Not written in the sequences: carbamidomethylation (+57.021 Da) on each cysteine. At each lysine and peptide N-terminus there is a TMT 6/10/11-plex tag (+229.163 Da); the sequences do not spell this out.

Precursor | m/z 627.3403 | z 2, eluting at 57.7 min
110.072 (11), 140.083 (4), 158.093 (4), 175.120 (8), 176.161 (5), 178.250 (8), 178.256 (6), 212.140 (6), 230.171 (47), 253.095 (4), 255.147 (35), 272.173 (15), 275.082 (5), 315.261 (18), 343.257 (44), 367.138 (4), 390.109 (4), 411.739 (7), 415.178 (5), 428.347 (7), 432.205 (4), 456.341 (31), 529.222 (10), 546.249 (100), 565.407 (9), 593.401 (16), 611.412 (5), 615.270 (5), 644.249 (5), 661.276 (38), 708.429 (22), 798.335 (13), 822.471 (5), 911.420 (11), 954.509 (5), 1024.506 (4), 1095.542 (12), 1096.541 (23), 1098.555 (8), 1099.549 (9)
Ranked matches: {"LLHDNCPR": "high, 99%"}
Mods: only the fixed ones
Formula: C50[13C]4H89N16[15N]O15S
Monoisotopic mass: 1252.6549 Da
Precursor mass error: +8.9 ppm
Cleavages seen: 7 of 7
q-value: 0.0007
Protein's organism: Desulfitobacterium hafniense
What each peak is: imm. H at 110.072, y1-NH3 at 158.093, y1 at 175.120, cleaved tag at 230.171, int HD at 253.095, y2-NH3 at 255.147, y2 at 272.173, int NC at 275.082, a1 at 315.261, b1 at 343.257, int HDN at 367.138, int DNC at 390.109, b5++ at 411.739, y3-NH3 at 415.178, a2 at 428.347, y3 at 432.205, b2 at 456.341, y4-NH3 at 529.222, y4 at 546.249, a3 at 565.407, b3 at 593.401, y5-NH3 at 644.249, y5 at 661.276, b4 at 708.429, y6 at 798.335, b5 at 822.471, y7 at 911.420

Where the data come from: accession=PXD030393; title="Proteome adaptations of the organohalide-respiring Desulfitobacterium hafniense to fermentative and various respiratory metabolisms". Organism(s): Desulfitobacterium hafniense DCB-2. The proteins underwent trypsin digestion. Which instrument and fragmentation? Orbitrap Fusion Lumos and HCD.